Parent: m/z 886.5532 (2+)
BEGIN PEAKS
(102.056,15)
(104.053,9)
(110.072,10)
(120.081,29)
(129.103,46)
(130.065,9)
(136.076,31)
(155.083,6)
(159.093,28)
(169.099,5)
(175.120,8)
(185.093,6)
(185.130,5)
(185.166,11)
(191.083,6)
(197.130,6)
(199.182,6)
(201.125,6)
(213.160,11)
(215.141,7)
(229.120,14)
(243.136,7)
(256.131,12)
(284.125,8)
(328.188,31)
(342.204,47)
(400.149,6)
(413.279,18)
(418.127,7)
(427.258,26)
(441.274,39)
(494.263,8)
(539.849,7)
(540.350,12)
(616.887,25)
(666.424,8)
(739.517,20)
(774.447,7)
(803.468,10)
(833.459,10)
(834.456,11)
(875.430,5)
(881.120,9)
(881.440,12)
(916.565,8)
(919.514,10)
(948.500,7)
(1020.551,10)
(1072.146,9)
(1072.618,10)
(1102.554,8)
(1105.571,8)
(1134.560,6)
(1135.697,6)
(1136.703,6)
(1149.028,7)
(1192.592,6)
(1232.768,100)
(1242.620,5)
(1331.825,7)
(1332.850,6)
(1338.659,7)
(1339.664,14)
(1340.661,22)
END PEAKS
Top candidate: IDLVVPGPELPLVLGLK [90%]
Chemical formula: C85H146N18O22 | Mass error: +3.3 ppm | Share of listed intensity explained: 51% | Backbone bonds with an ion: 7 of 16 | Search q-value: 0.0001 | Protein's organism: Nitratidesulfovibrio vulgaris | Measured neutral mass: 1771.092 Da
Fragment ions: y7 739.517, y10++ +PEL 539.849, y11 +G 1135.697, y12 +P 1232.768, y12++ 616.887, y13 +V 1331.825, y13++ 666.424, b2 +ID 229.120, b3 +L 342.204, b4 +V 441.274, b5 +V 540.350, y1-H2O 129.103, y4-NH3 413.279, a2 201.125, int. GPE 284.125, int. DLV 328.188, int. DLVV 427.258, int. PGPEL 494.263, imm E 102.056, y11 13C 1136.703

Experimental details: The study's record names Nitratidesulfovibrio vulgaris str. Hildenborough and Methanococcus maripaludis S2. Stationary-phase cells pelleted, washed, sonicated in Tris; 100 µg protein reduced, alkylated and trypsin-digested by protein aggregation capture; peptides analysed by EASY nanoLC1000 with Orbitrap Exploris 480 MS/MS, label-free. Sample conditions: material: whole cells; medium: CCMA medium, anaerobic, 37 °C; time: stationary phase. The proteins underwent trypsin digestion. The spectra come from Orbitrap Exploris 480, and fragmentation was by HCD.